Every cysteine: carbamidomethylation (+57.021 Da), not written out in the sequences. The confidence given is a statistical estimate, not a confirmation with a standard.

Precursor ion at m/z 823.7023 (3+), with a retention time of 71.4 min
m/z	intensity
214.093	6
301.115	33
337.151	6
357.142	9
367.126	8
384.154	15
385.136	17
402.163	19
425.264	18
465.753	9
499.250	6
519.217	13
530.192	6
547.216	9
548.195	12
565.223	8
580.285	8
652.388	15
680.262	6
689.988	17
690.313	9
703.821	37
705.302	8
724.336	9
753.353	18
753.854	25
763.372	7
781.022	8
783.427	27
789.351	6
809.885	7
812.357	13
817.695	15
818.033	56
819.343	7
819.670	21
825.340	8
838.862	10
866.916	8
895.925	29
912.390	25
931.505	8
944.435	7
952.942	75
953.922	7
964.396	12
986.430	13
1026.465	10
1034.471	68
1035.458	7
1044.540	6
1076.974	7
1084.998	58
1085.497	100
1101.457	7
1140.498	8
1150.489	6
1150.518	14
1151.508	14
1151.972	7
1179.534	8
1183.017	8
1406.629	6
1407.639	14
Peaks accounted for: 425.26 y3, 652.39 y5, 783.43 y6, 465.75 y7^2, 1044.54 y8, 580.29 y9^2, 1406.63 y11, 703.82 y11^2, 753.35 y12^2, 809.89 y13^2, 866.92 y14^2, 952.94 y16^2, 1034.47 y17^2, 1085.00 y18^2, 301.12 b3, 402.16 b4, 565.22 b5, 680.26 b6, 964.40 b9, 1150.49 b11, 944.44 y16-NH3^2, 1140.50 y19-H2O^2, 384.15 b4-H2O, 385.14 b4-NH3, 547.22 b5-H2O, 548.20 b5-NH3, 817.70 prec-H2O^3, 818.03 prec-NH3^3, 753.85 y12^2 13C, 1085.50 y18^2 13C
Best hit: NGETYN(deam)GNLVSCDNFMNIHLR
Match confidence: 65%
Other contenders: NGETYNGN(deam)LVSCDNFMNIHLR 20%
Precursor neutral mass: 2468.085 Da

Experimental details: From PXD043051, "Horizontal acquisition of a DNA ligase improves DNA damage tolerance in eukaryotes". The origin of the sample is Adineta vaga. The sample: material: whole animal soluble protein extract. The digest was prepared with trypsin. MS used: timsTOF Pro.